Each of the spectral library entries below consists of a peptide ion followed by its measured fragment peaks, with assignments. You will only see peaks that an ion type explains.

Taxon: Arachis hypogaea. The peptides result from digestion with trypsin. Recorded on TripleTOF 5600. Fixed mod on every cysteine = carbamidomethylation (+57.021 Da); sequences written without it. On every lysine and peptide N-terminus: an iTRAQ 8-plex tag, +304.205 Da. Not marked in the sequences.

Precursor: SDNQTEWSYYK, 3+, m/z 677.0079
136.08 100 immonium Y
159.09 95 immonium W
305.21 53 cleaved tag
451.32 58 y1+
507.27 42 b2+
614.38 65 y2+
749.38 35 b4+
777.44 57 y3+
832.41 31 b5-H2O+
864.47 71 y4+
961.45 31 b6-H2O+
979.47 62 b6+
1234.56 33 b8-H2O+
Match probability: 0.99